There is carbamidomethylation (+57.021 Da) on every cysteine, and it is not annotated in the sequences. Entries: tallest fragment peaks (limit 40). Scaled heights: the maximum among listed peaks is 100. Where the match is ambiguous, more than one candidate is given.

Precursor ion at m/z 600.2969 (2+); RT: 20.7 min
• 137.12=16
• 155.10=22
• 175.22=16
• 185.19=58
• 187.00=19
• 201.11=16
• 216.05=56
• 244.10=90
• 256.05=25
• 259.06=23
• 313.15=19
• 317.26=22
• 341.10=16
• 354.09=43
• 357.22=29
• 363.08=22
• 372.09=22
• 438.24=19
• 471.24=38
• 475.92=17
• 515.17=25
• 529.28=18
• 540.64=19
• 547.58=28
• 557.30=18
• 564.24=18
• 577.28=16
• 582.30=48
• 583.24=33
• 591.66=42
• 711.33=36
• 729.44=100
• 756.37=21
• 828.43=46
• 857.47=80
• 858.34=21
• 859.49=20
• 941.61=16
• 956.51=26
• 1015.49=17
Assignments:
y1 +K[Label:13C(6)15N(2)] 155.10
y2 +T 256.05
y6 729.44
y7 +V 828.43
y8 +L 941.61
b2 +EE 259.06
b3 +L 372.09
y1-H2O 137.12
b3-H2O 354.09
b5-H2O 582.30
b6-H2O 711.33
y4 or b4 471.24
precursor-H2O++ 591.66
Interpretation: EELVEESQTK[Label:13C(6)15N(2)]
Assignment confidence: firm
Elemental formula: C43[13C]6H82N10[15N]2O22 | Calculated monoisotopic mass: 1198.5809 Da | Share of listed intensity explained: 39% | Backbone bonds with an ion: 5 of 9 | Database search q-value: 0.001 | Protein match: Pseudouridine-5'-phosphatase (PUDP, Q08623) | Measured neutral mass: 1198.579 Da | Residues the ladder does not order: E5-Q8

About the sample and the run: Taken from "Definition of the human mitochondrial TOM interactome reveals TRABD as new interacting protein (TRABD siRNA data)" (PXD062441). This one is from Homo sapiens. Conditions of this sample: strain: HEK293 Flp-In T-REx; material: whole cell lysate; medium: SILAC DMEM high glucose with 10% dialyzed FBS; time: 72 h after siRNA transfection; silac mix: TRABD siRNA versus non-targeting siRNA. The proteins were cleaved with trypsin. Acquisition: HCD on Orbitrap Ascend. Low-resolution MS/MS; allow 0.5 m/z on fragment masses.